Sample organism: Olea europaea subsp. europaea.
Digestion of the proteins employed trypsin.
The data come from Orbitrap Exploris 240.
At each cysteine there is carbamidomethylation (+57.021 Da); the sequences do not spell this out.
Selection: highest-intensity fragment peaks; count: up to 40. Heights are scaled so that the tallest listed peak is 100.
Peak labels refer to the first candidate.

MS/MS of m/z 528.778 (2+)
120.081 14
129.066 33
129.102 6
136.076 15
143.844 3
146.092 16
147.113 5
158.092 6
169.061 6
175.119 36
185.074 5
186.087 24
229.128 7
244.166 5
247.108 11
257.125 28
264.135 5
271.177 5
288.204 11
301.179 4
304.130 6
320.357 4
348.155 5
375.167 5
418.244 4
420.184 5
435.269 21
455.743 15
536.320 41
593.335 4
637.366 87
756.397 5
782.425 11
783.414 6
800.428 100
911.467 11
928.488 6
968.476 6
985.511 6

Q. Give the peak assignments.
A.
| m/z | ion |
|---|---|
| 175.119 | y1 +R |
| 288.204 | y2 +I |
| 435.269 | y3 +F |
| 536.320 | y4 +T |
| 637.366 | y5 +T |
| 800.428 | y6 +Y |
| 928.488 | y7 +Q |
| 985.511 | y8 +G |
| 129.066 | b2 +AG |
| 257.125 | b3 +Q |
| 420.184 | b4 +Y |
| 158.092 | y1-NH3 |
| 271.177 | y2-NH3 |
| 418.244 | y3-NH3 |
| 782.425 | y6-H2O |
| 911.467 | y7-NH3 |
| 455.743 | y7-H2O^2 |
| 968.476 | y8-NH3 |
| 229.128 | a3 |
| 186.087 | int(GQ) |
| 120.081 | imm F |
| 136.076 | imm Y |

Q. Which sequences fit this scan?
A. AGQYTTFIR
Conf.: 99%

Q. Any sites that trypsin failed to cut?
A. No missed sites.